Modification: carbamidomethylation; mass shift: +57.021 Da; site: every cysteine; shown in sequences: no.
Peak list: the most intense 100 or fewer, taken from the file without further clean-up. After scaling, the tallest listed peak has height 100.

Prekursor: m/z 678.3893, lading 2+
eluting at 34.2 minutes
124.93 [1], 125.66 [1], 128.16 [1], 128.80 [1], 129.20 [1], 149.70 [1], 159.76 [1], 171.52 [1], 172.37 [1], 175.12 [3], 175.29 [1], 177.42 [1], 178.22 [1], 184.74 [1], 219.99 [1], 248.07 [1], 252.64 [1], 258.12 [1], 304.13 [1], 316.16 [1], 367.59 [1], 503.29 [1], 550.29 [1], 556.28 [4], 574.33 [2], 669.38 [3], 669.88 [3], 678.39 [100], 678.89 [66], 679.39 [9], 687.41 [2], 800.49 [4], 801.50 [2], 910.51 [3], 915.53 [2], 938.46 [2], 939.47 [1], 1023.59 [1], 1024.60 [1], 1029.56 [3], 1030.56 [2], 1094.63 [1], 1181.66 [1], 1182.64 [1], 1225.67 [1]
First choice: IGRNDLLAGIASR
Reliability: secure, 99%
Molecular formula: C57H102N20O18; Calculated mass: 1354.7681 Da; Precursor mass error: -3.0 ppm; Explained intensity: 91%; Cleavages seen: 10 of 12; From protein: TonB-dependent receptor, plug (Fjoh_0928, A5FLE9); Residues: 397-409; Measured neutral mass: 1354.764 Da
Annotated peaks: 678.39: precursor(2+), 678.89: precursor(2+) isotope, 679.39: precursor(2+) 2nd isotope, 556.28: b5, 800.49: y8, 669.88: precursor-NH3(2+), 175.12: y1, 910.51: b9, 1029.56: y10, 669.38: precursor-H2O(2+), 1030.56: y10 isotope, 801.50: y8 isotope, 574.33: y6, 687.41: y7, 915.53: y9, 1094.63: b11, 1225.67: y12-NH3, 1023.59: b10, 316.16: y3-NH3, 503.29: y5, 1181.66: b12, 1024.60: b10 isotope

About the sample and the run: Sample source (organism): Flavobacterium johnsoniae UW101. Recorded for this sample: strain: UW101; extract: SDS-PAGE gel bands, trypsin digest. Digestion enzyme: trypsin. The instrument used was Orbitrap Fusion Lumos.